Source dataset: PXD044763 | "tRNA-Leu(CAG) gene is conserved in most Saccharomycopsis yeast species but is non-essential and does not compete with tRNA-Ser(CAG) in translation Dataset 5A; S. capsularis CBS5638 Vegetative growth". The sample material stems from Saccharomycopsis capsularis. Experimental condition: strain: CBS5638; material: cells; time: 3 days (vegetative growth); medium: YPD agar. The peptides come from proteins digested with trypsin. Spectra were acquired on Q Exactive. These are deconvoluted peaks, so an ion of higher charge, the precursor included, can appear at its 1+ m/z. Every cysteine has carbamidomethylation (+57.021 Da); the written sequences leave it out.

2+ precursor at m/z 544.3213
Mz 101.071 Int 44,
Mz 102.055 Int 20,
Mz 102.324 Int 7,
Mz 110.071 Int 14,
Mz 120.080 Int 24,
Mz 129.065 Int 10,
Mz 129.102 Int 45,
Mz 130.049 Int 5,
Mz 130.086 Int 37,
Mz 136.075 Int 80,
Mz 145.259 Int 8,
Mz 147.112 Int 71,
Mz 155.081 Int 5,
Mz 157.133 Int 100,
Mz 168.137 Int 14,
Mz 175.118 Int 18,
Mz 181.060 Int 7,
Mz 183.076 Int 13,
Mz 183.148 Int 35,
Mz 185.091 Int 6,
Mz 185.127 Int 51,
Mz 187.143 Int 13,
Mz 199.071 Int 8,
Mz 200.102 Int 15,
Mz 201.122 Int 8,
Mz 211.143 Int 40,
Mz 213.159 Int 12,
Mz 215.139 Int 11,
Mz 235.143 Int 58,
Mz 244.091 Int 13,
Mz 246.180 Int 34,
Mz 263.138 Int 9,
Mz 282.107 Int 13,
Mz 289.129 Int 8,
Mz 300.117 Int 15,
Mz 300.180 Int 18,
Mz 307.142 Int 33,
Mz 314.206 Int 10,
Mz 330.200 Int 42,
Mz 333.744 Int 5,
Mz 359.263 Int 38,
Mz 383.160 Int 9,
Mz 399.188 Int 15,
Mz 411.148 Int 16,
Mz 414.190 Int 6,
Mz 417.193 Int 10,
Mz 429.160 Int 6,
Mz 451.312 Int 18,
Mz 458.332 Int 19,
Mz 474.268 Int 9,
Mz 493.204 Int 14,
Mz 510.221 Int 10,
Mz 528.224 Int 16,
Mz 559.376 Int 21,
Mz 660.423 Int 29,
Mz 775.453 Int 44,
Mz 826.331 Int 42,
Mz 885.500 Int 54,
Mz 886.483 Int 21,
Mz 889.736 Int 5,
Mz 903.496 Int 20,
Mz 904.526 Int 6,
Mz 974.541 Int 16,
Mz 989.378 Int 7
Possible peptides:
#1 LAQDTTVLVK (confident, 99%)
Calculated mass: 1086.6285 Da
Cleavages seen: 9 of 9
Source protein: Actin-related protein 2 (DASC09_033370, A0AAV5QMI6)
Residues: 231-240
Neutral mass: 1086.628 Da
Order not shown by the fragments: none
Peaks accounted for:
101.071 imm. Q
129.102 y1-H2O
130.086 y1-NH3
147.112 y1
157.133 a2
185.127 b2
246.180 y2
314.206 int. TVL
359.263 y3
417.193 int. DTTV
458.332 y4
559.376 y5
660.423 y6
775.453 y7
885.500 y8-H2O
886.483 y8-NH3
974.541 y9